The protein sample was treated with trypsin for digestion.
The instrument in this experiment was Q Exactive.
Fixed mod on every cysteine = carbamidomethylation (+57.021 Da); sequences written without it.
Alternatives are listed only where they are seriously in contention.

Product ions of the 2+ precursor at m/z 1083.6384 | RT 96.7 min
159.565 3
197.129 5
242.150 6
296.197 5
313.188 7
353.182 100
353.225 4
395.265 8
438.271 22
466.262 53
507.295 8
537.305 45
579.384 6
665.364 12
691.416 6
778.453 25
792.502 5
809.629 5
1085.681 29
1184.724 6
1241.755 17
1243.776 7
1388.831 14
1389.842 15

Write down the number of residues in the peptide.
Its length is 20 residues.

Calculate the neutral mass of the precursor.
Computed: 2165.262 Da. Method: (m/z − 1.00728) × 2.

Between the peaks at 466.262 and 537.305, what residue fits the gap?
A residue mass of 71.037, that of alanine (A), matches the observed gap of 71.043.

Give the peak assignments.
| m/z | ion |
|---|---|
| 507.295 | y4 |
| 691.416 | y6 |
| 1085.681 | y10 |
| 1241.755 | y12 |
| 1388.831 | y13 |
| 353.182 | b3 |
| 466.262 | b4 |
| 537.305 | b5 |
| 665.364 | b6 |
| 778.453 | b7 |
| 197.129 | a2 |
| 438.271 | a4 |
| 242.150 | int(IQ) |
| 296.197 | int(VPV) |
| 313.188 | int(QIA) |
| 395.265 | int(VPVV) |
| 579.384 | int(PVVVAL) |
| 1389.842 | y13 M+1 |

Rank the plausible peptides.
(pyro)-QIQIAQLFGVPVVVALNVFK (near certain, 99%)